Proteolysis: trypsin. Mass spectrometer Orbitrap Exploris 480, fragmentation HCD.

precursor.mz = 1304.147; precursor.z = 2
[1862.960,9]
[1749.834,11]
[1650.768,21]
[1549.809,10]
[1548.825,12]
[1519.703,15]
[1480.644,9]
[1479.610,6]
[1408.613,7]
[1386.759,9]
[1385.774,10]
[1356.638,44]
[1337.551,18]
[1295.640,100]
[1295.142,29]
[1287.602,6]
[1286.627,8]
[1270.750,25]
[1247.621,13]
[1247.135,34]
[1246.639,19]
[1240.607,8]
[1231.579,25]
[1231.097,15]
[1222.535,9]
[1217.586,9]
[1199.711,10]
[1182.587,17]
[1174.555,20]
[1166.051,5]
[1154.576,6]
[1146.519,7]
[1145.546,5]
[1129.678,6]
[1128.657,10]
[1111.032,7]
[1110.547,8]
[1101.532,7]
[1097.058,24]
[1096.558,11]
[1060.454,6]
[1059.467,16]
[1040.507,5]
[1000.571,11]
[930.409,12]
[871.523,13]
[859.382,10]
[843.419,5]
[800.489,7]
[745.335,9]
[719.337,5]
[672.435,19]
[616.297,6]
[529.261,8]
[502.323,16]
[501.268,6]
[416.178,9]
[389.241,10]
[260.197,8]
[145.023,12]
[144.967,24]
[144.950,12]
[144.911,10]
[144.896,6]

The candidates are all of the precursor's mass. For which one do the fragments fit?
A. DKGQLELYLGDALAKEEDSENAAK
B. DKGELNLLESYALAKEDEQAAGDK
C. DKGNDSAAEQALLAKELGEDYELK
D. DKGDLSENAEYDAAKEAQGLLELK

Answer: D, DKGDLSENAEYDAAKEAQGLLELK.

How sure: high
Marked peaks:
260.197 y2 +LK
389.241 y3 +E
502.323 y4 +L
672.435 y6 +GL
800.489 y7 +Q
871.523 y8 +A
1000.571 y9 +E
1128.657 y10 +K
1199.711 y11 +A
1270.750 y12 +A
1385.774 y13 +D
1548.825 y14 +Y
1862.960 y17 +NAE
1096.558 y20^2 +LSE
1182.587 y22^2 +GD
1246.639 y23^2 +K
416.178 b4
529.261 b5 +L
616.297 b6 +S
745.335 b7 +E
859.382 b8 +N
930.409 b9 +A
1059.467 b10 +E
1222.535 b11 +Y
1337.551 b12 +D
1408.613 b13 +A
1479.610 b14 +A
1174.555 b22^2
1231.097 b23^2 +L
1145.546 y21-NH3^2
1101.532 b21-NH3^2
1166.051 b22-NH3^2
501.268 a5
1295.142 p-H2O^2
1295.640 p-NH3^2
1097.058 y20^2 13C
1247.135 y23^2 13C